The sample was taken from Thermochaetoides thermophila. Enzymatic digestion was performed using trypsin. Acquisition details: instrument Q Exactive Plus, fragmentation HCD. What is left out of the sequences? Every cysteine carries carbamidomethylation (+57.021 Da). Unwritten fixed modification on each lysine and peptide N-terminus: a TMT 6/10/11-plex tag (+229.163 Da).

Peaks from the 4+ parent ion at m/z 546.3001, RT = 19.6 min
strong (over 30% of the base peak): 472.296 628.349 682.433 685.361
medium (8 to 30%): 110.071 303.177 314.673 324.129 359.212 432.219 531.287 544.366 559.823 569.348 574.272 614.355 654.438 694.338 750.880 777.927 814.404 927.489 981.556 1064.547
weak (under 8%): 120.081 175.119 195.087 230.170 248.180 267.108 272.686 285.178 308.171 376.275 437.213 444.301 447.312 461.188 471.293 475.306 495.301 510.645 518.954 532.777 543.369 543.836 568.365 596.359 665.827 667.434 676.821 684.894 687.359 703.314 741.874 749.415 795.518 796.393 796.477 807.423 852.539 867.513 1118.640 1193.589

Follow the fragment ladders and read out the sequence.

In neutral form, the 4+ precursor at m/z 546.3001 has a mass of 2181.171 Da.

With water plus a proton (19.018) as the starting point, the y ladder from the C-terminus reads:
y1 175.119: +156.101 = R
y2 303.177: +128.058 = Q
y3 432.219: +129.042 = E
y4 531.287: +99.068 = V
y6 685.361: +154.074 = a gap (could be G + P, in either order)
y7 814.404: +129.043 = E
y8 927.489: +113.085 = L/I
y9 1064.547: +137.058 = H
y10 1193.589: +129.042 = E
From the end of the y ladder to the whole peptide (MH+): 988.59 = residues not identified by this step

Starting from a proton (1.007), the b series reads from the N-terminus:
b1 359.212: +358.205 = E with the terminal +229.16
b2 472.296: +113.084 = L/I
b3 569.348: +97.052 = P
b4 682.433: +113.085 = L/I
b5 795.518: +113.085 = L/I
b6 852.539: +57.021 = G
b8 1118.640: +266.101 = a gap (could be E + H, in either order)

The complement of y 1193.589 lies 137.06 from b 852.539: H

Result: ELPLLGHEHLE[gap 154.074]VEQR, incomplete where a mass is shown. Read L as L or I.

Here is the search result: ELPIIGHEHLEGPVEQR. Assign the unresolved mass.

154.074: GP, 154.074 by calculation
The whole peptide comes to 2181.175 Da, against 2181.171 measured.

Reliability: 0.99
Explained peaks: 110.071: H immonium, 175.119: y1, 195.087: int(GH), 230.170: cleaved tag, 267.108: int(HE), 303.177: y2, 308.171: int(IGH), 314.673: y5++, 324.129: int(GHE), 359.212: b1, 432.219: y3, 437.213: int(IGHE), 444.301: a2, 461.188: int(GHEH), 472.296: b2, 495.301: b7++, 518.954: b12+++, 531.287: y4, 532.777: y9++, 559.823: b8++, 569.348: b3, 654.438: a4, 665.827: y11++, 682.433: b4, 684.894: b10++, 685.361: y6, 694.338: y12++, 741.874: y13-H2O++, 749.415: b11++, 750.880: y13++, 777.927: b12++, 795.518: b5, 796.393: y7-H2O, 807.423: y14++, 814.404: y7, 852.539: b6, 927.489: y8, 1064.547: y9, 1118.640: b8, 1193.589: y10
Probably co-isolated: QPIVEANIPAK [z=3] - 376.275: y1, 447.312: y2, 544.366: y3, 568.365: b3, 667.434: b4, 796.477: b5, 867.513: b6, 981.556: b7